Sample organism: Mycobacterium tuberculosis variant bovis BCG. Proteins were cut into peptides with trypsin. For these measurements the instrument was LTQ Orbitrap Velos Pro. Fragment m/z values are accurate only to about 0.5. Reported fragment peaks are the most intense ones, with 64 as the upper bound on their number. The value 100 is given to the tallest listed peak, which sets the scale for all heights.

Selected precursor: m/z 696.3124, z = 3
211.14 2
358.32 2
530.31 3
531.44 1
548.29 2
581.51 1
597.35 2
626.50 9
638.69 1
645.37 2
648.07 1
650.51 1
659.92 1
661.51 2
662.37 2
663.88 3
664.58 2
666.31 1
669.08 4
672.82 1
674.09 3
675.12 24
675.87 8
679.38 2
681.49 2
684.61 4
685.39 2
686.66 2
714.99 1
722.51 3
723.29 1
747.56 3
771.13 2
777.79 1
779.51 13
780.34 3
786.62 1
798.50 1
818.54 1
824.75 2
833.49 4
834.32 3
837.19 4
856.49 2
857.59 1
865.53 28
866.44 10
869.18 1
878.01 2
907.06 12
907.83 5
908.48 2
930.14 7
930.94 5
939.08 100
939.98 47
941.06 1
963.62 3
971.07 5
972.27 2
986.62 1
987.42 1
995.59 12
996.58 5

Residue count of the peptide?
A total of 18 residues.

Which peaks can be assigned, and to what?
211.14 b(2), 358.32 b(3), 530.31 b(5), 531.44 b(5) isotope, 626.50 y(16)^3, 722.51 y(12)^2, 779.51 y(13)^2, 837.19 y(14)^2, 856.49 y(15)-H2O^2, 865.53 y(15)^2, 878.01 b(16)^2, 939.08 y(16)^2, 971.07 b(17)^2, 995.59 y(17)^2

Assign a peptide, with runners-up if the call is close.
PLFGDNGSGM[Oxidation]HC[Carbamidomethyl]HQSLWK 0.99